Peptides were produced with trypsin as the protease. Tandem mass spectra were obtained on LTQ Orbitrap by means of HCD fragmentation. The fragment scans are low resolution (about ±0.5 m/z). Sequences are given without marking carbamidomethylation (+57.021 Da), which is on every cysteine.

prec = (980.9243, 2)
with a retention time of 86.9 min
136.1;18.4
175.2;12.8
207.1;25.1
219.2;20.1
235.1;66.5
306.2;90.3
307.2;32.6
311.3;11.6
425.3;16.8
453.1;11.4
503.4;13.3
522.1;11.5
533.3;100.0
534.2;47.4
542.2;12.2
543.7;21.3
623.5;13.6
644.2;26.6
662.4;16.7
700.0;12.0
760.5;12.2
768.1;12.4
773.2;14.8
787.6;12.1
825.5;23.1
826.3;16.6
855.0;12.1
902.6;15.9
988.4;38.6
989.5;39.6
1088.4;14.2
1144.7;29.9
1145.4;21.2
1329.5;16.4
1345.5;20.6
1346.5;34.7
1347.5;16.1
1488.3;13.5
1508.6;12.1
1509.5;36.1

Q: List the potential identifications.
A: SFAFYSNGVYYEPECK - firm, 99%

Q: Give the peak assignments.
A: imm(Y) at 136.1; a2 at 207.1; b2 at 235.1; b3 at 306.2; a4 at 425.3; b4 at 453.1; y4 at 533.3; y4 iso1 at 534.2; y5-H2O at 644.2; y5 at 662.4; y6 at 825.5; y14-H2O^2 at 855.0; y7 at 988.4; y9 at 1144.7; y11 at 1345.5; y12 at 1508.6

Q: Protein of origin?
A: Uncharacterized protein LOC550326 precursor (wu:fi12h07, F1R9W6), residues 470 to 485.

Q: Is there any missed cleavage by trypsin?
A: None.